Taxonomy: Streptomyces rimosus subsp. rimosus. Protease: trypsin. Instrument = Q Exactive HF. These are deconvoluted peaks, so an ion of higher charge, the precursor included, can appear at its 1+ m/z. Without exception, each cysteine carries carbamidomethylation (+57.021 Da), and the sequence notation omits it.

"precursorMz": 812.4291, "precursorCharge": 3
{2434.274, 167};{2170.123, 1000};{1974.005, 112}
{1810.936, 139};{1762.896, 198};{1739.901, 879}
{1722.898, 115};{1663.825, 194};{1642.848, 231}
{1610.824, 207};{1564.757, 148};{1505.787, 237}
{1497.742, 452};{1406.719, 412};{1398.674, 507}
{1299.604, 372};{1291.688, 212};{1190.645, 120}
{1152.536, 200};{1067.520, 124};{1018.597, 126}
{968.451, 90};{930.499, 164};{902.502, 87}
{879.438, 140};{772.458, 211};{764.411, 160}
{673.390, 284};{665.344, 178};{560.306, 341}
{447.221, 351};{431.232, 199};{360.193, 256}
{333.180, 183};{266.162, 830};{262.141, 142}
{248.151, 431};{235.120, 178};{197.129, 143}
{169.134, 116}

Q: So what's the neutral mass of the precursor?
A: That works out to 2434.265 Da: (m/z − 1.00728) × 3.

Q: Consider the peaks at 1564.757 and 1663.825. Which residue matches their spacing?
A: Spacing 99.068 -> valine (V), residue mass 99.068.

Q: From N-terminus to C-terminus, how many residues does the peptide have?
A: Residue count: 22.

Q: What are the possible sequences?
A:
1. HKPVYAPHVDTGDFVVIINADK (0.99)

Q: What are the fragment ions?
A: [(2170.123, "y(20)"), (1739.901, "y(16)"), (266.162, "b(2)"), (248.151, "b(2)-H2O"), (1406.719, "y(13)"), (447.221, "y(4)"), (560.306, "y(5)"), (673.390, "y(6)"), (360.193, "int. PVY"), (1505.787, "y(14)"), (1642.848, "y(15)"), (1291.688, "y(12)"), (772.458, "y(7)"), (431.232, "int. PVYA"), (1762.896, "b(16)"), (1663.825, "b(15)"), (333.180, "y(3)"), (665.344, "int. PVYAPH"), (235.120, "int. PH"), (930.499, "b(8)"), (1564.757, "b(14)"), (197.129, "int. PV"), (262.141, "y(2)"), (1810.936, "y(17)"), (1018.597, "y(9)"), (1190.645, "y(11)"), (169.134, "int. PV-CO"), (1974.005, "y(18)"), (902.502, "a(8)")]